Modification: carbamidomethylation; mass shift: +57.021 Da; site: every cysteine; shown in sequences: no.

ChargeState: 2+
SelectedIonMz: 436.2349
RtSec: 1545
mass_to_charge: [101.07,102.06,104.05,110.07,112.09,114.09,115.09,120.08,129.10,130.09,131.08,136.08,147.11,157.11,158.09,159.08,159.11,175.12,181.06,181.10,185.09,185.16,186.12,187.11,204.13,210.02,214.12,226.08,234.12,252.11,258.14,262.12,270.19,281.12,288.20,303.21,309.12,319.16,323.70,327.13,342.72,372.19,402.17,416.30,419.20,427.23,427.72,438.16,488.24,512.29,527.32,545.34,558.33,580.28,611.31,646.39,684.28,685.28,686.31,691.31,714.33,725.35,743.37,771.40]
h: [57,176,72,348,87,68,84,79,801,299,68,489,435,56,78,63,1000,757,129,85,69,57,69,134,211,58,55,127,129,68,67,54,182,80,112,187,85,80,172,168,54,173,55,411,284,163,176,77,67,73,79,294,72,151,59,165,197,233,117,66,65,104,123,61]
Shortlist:
* [Gln->pyro-Glu]-QNTELRK (confident)
Modifications: cyclisation to pyroglutamate on the N-terminus
Elemental formula: C36H62N12O13
Backbone bonds with an ion: 5 of 6
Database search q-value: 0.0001
Protein match: Rho-associated protein kinase 2 (Rock2, P70336)
Observed mass: 870.455 Da
Identified fragments:
129.10  y(1)-18
147.11  y(1)
416.30  y(3)
130.09  y(1)-17
545.34  y(4)
303.21  y(2)
102.06  imm E
427.72  p-17(2+)
323.70  y(5)(2+)
327.13  b(3)
646.39  y(5)
427.23  p-18(2+)
226.08  b(2)
725.35  b(6)
112.09  imm R-17
309.12  b(3)-18
527.32  y(4)-18
438.16  b(4)-18
101.07  imm Q

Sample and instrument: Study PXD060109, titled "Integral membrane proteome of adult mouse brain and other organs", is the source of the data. Species of origin: Mus musculus. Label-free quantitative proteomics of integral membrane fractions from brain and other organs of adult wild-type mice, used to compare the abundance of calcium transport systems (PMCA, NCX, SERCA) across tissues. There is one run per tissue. Recorded for this sample: genotype: wild type; material: spleen; extract: integral membrane fraction (carbonate-extracted); time: adult. Digestion was done with trypsin.